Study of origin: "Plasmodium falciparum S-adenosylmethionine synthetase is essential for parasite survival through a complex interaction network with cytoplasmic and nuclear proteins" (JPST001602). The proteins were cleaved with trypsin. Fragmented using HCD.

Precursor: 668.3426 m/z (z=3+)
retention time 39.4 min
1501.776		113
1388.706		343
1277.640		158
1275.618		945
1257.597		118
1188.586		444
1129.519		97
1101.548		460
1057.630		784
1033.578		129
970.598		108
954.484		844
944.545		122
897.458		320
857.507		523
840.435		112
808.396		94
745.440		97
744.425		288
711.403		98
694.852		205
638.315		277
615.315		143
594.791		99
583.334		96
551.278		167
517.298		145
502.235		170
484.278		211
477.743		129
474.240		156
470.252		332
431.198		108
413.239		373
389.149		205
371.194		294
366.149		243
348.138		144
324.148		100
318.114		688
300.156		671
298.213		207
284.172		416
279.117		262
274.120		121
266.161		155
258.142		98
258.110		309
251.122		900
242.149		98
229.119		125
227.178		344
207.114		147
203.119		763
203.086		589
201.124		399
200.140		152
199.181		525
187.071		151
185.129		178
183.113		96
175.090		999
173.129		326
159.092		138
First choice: MADALLLSSFGGEQLWHK - 0.99
Formula: C91H139N23O26S; Error: +3.9 ppm; Backbone bonds with an ion: 15 of 17; Neutral mass: 2002.006 Da; Order not shown by the fragments: M1-A2, H17-K18
Assigned peaks:
* 175.09 = a2
* 1275.62 = y11
* 954.48 = y8
* 318.11 = b3
* 300.16 = internal-DAL
* 203.09 = b2
* 199.18 = internal-LL-CO
* 1101.55 = y9
* 1188.59 = y10
* 284.17 = y2
* 201.12 = internal-LS
* 413.24 = internal-DALL
* 227.18 = internal-LL
* 1388.71 = y12
* 470.25 = y3
* 173.13 = internal-LS-CO
* 897.46 = y7
* 258.11 = internal-EQ
* 371.19 = internal-EQL
* 638.32 = y11^2
* 298.21 = internal-ALL
* 389.15 = b4
* 694.85 = y12^2
* 185.13 = internal-AL
* 502.24 = b5
* 551.28 = y9^2
* 474.24 = a5
* 266.16 = y2-H2O
* 187.07 = internal-AD
* 615.32 = b6
* 159.09 = immonium W
* 477.74 = y8^2
* 1257.60 = y11-H2O
* 1501.78 = y13
* 840.44 = y6
* 324.15 = internal-WH
* 594.79 = y10^2
* 711.40 = y5
* 242.15 = internal-QL
* 183.11 = internal-LS-H2O
* 583.33 = y4
Further peaks fit a co-eluting peptide: FMSILNLQLEK, charge 2, m/z 668.37; its peaks: b2 279.12, b3 366.15, y4 517.30, y6 744.43, y7 857.51, y8 970.60, y9 1057.63